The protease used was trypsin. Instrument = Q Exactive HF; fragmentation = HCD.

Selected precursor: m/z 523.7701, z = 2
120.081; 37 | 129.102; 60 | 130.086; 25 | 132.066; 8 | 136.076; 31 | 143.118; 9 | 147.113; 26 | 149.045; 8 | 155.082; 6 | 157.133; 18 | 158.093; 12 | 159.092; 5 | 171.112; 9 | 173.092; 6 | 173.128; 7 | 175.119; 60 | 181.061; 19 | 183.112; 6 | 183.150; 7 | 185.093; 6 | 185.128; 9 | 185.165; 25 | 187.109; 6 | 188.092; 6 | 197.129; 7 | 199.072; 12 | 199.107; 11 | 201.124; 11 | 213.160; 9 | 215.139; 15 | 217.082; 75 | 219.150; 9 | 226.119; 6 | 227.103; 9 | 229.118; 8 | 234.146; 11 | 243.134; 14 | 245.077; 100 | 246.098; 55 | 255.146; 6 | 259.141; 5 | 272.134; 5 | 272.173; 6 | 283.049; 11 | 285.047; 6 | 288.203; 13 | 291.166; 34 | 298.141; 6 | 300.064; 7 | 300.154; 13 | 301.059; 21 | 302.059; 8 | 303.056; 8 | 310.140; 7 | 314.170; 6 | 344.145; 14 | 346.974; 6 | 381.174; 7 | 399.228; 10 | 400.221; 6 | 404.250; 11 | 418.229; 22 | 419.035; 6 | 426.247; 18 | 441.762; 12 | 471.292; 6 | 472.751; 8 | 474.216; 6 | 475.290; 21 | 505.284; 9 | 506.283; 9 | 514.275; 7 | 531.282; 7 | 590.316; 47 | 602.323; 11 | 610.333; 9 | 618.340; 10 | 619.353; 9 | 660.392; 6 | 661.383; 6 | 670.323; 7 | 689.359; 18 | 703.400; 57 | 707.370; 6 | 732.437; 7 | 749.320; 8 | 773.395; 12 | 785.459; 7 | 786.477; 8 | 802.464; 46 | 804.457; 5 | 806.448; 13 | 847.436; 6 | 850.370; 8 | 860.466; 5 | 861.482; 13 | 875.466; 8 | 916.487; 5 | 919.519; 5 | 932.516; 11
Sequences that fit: {"DEVIDAIGSK": "very high"}
PTMs: none
Molecular formula: C44H75N11O18
Precursor error: -3.3 ppm
Bond coverage: 8 of 9
Measured neutral mass: 1045.526 Da
Order taken from the database: D1-E2
Labelled peaks:
129.102 → y1-H2O
130.086 → y1-NH3
147.113 → y1
217.082 → a2
234.146 → y2
245.077 → b2
291.166 → y3
300.154 → int IDA
344.145 → b3
404.250 → y4
475.290 → y5
590.316 → y6
703.400 → y7
802.464 → y8